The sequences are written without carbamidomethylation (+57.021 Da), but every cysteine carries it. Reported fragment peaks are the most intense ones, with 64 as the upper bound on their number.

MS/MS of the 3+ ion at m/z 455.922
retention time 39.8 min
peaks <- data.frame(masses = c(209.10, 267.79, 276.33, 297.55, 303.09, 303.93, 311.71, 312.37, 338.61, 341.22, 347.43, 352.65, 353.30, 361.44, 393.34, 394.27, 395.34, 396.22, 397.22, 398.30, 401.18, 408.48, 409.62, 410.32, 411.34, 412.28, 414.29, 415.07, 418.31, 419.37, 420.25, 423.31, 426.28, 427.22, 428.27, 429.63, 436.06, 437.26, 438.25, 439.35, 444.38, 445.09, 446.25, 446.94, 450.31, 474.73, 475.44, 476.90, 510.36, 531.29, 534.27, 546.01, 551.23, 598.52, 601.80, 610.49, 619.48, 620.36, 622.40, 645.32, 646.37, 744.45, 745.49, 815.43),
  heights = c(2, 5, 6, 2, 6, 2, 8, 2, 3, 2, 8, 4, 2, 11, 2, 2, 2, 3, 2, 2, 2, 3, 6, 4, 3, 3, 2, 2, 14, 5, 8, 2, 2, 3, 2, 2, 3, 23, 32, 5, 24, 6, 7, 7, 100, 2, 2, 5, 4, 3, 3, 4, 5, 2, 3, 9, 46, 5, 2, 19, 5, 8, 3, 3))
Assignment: KGIDHAVNLAAEK [99%]
Monoisotopic mass: 1364.7412 Da
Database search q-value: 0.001
Protein match: Chaperonin GroEL (groEL, P0C923)
Identified fragments:
m/z 347.43: y3
m/z 361.44: b7++
m/z 418.31: y4
m/z 419.37: y4 M+1
m/z 450.31: p-H2O+++
m/z 476.90: y9++
m/z 510.36: b10++
m/z 531.29: y5
m/z 551.23: b5
m/z 610.49: b12++ or y12-H2O++
m/z 619.48: y12++
m/z 622.40: b6
m/z 645.32: y6
m/z 646.37: y6 M+1
m/z 744.45: y7
m/z 745.49: y7 M+1
m/z 815.43: y8

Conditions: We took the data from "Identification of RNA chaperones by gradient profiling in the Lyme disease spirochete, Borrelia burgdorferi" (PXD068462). The material is from Borreliella burgdorferi. Experimental condition: run type: fraction series; strain: B31-5A4; material: cell lysate; medium: BSK-II medium; extract: glycerol gradient 10-40% fraction; fraction: fraction 7. Digested with trypsin. Instrument = LTQ Orbitrap Velos; fragmentation = CID. Fragment masses are of low resolution, good to about 0.5 m/z.